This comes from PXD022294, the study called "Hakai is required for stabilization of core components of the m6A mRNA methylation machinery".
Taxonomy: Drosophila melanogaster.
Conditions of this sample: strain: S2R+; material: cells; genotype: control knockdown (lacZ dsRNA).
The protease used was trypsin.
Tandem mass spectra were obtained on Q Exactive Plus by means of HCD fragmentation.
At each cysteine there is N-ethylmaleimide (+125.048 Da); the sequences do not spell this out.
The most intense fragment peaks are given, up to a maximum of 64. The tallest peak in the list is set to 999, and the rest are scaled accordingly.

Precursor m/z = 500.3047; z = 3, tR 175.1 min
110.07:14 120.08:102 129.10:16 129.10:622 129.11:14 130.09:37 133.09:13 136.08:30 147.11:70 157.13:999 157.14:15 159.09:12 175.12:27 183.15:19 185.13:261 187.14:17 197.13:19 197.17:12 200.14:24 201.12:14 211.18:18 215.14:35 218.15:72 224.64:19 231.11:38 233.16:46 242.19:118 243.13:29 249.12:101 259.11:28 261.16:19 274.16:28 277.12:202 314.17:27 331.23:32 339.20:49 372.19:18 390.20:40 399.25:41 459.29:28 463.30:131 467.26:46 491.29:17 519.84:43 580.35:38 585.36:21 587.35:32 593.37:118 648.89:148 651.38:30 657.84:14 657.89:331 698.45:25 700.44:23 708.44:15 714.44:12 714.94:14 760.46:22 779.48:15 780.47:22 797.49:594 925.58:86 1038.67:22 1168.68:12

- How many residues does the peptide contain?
  The peptide has 13 residues.

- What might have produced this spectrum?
  1. AIEFLKPLQQLAK, 99%

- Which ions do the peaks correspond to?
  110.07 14 none
120.08 102 immonium F
129.10 16 none
129.10 622 y1-H2O
129.11 14 none
130.09 37 y1-NH3
133.09 13 none
136.08 30 none
147.11 70 y1
157.13 999 a2
157.14 15 none
159.09 12 none
175.12 27 none
183.15 19 none
185.13 261 b2
187.14 17 none
197.13 19 none
197.17 12 none
200.14 24 y2-H2O
201.12 14 y2-NH3
211.18 18 none
215.14 35 internal-IE-CO
218.15 72 y2
224.64 19 none
231.11 38 none
233.16 46 internal-FL-CO
242.19 118 internal-LK
243.13 29 internal-IE
249.12 101 internal-EF-CO
259.11 28 internal-EF-H2O
261.16 19 internal-FL
274.16 28 none
277.12 202 internal-EF
314.17 27 b3
331.23 32 y3
339.20 49 internal-PLQ
372.19 18 internal-IEF-H2O
390.20 40 internal-IEF
399.25 41 y7^2+
459.29 28 y4
463.30 131 y8^2+
467.26 46 internal-PLQQ
491.29 17 none
519.84 43 y9^2+
580.35 38 internal-PLQQL
585.36 21 none
587.35 32 y5
593.37 118 y10^2+
648.89 148 y11-H2O^2+
651.38 30 internal-PLQQLA
657.84 14 none
657.89 331 y11^2+
698.45 25 none
700.44 23 y6
708.44 15 none
714.44 12 y12^2+
714.94 14 y12^2+ iso1
760.46 22 none
779.48 15 none
780.47 22 none
797.49 594 y7
925.58 86 y8
1038.67 22 y9
1168.68 12 b10

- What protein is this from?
  N(Alpha)-acetyltransferase 15/16, isoform A (Naa15-16, Q9VWI2), residues 662 to 674.

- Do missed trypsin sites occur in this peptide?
  No.